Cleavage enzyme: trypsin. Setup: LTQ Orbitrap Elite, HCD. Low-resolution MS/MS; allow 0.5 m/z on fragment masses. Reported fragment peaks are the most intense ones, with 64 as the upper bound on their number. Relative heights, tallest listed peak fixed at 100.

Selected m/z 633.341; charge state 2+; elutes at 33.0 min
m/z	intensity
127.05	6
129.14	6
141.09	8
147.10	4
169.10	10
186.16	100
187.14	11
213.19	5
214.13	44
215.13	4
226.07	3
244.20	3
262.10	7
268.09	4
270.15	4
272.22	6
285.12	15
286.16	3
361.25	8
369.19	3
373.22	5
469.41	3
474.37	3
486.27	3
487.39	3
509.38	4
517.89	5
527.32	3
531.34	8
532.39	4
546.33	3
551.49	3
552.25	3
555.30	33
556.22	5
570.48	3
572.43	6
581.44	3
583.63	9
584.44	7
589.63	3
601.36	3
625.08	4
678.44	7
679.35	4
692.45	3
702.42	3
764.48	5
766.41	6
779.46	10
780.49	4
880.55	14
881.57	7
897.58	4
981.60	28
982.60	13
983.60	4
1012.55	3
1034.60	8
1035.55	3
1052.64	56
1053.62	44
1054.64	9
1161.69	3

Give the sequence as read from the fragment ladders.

Neutral mass 1264.667 Da (precursor m/z 633.341, 2+).

y series, C-terminal end first, starting from the mass of water plus a proton (19.018):
y1 147.10: +128.08 = K/Q
y2 262.10: +115.00 = D
y3 361.25: +99.15 = V
y4 474.37: +113.12 = L/I
y5 531.34: +56.97 = G
y6 678.44: +147.10 = F
y7 779.46: +101.02 = T
y8 880.55: +101.09 = T
y9 981.60: +101.05 = T
y10 1052.64: +71.04 = A
Mass difference, last y ion to MH+: 213.03 = a gap, perhaps G + R, or N + V

b series, N-terminal end first, starting from the mass of a proton (1.007):
b2 214.13: +213.12 = a gap, perhaps G + R, or N + V
b3 285.12: +70.99 = A
b5 487.39: +202.27 = a gap, perhaps A + M, or C + V, or D + S, or T + T

Combined: <213.12>ATTTFGLVD(K/Q). These steps give only the mass of each gap. Any L could be I.

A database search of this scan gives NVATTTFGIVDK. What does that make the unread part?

- NV: calculated 213.111, observed 213.12
Calculated mass 1264.666 Da; observed 1264.667 Da.

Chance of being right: 99%
Peaks accounted for: [(147.10, "y1"), (262.10, "y2"), (361.25, "y3"), (474.37, "y4"), (531.34, "y5"), (678.44, "y6"), (779.46, "y7"), (880.55, "y8"), (981.60, "y9"), (1052.64, "y10"), (214.13, "b2"), (285.12, "b3"), (487.39, "b5"), (129.14, "y1-H2O"), (244.20, "y2-H2O"), (1034.60, "y10-H2O"), (268.09, "b3-NH3"), (369.19, "b4-NH3"), (469.41, "b5-H2O"), (186.16, "a2"), (679.35, "y6 13C"), (780.49, "y7 13C"), (881.57, "y8 13C"), (982.60, "y9 13C"), (1053.62, "y10 13C")]